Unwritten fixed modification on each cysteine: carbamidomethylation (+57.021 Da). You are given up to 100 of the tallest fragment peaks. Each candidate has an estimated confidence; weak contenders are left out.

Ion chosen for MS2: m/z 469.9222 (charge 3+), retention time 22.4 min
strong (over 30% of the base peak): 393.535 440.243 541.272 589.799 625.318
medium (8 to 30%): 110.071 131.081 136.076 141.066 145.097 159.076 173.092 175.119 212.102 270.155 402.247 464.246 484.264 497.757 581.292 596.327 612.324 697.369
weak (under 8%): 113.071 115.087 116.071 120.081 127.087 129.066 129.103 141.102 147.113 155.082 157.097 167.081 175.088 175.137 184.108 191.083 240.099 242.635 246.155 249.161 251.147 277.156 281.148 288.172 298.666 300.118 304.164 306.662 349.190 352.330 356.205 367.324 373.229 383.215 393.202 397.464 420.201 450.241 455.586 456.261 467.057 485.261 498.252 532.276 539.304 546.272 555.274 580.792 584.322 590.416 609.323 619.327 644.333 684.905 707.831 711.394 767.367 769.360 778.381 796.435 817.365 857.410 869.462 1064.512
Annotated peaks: y1 at 175.119, y2 at 246.155, y3 at 383.215, y5 at 612.324, y5(2+) at 306.662, y6 at 711.394, y6(2+) at 356.205, b6 at 697.369, b7 at 796.435, prec-17(3+) at 464.246, imm(H) at 110.071
Peptide: QVLPMQVTQHAR
Chance of being right: 0.85
Mods: none; Elemental formula: C60H102N20O17S; Precursor error: -0.3 ppm; Bond coverage: 5 of 11; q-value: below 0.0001; Protein match: Intermembrane lipid transfer protein VPS13B (VPS13B, Q7Z7G8); Protein positions: 3566-3577; Precursor neutral mass: 1406.745 Da; Residues the ladder does not order: Q1-Q6, T8-Q9

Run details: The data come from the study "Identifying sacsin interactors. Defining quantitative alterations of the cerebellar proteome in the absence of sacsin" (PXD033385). The study's record names Homo sapiens and Mus musculus. Sample conditions: strain: C57BL/6; material: cerebellum; genotype: wild type; extract: whole tissue lysate (8 M urea); method: Orbitrap Exploris 480. Digestion of the proteins employed trypsin. These are HCD spectra.